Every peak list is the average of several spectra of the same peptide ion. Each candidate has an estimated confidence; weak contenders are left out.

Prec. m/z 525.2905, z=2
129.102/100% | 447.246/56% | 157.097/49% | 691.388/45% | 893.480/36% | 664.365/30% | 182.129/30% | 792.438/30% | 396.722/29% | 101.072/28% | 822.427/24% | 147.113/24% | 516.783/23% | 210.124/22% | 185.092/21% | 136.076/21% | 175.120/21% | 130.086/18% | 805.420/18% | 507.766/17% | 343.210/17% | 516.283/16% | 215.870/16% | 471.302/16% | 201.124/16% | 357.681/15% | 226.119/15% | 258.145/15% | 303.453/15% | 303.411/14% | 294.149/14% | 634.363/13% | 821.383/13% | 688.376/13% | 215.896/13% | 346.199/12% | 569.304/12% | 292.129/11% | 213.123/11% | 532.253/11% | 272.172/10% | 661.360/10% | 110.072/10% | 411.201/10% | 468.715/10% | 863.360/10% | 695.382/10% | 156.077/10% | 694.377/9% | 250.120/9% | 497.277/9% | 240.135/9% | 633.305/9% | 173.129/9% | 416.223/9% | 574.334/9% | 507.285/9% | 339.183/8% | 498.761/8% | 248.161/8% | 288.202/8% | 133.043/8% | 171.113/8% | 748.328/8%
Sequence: GVTTGYKAPR
Conf.: very strong
Modified residues: none; Molecular formula: C46H76N14O14; Theoretical neutral mass: 1048.5665 Da; Explained intensity: 48%
Peak assignments: 175.120: y1+, 272.172: y2+, 343.210: y3+, 471.302: y4+, 634.363: y5+, 691.388: y6+, 346.199: y6++, 792.438: y7+, 396.722: y7++, 893.480: y8+, 447.246: y8++, 157.097: b2+, 258.145: b3+, 240.135: b3-H2O+, 129.102: a2+, 516.283: precursor-H2O++, 516.783: precursor-NH3++, 173.129: VT-CO internal, 201.124: VT internal, 136.076: immonium Y

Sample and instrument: The sample was sourced from Escherichia coli. The peptide ions were fragmented by HCD.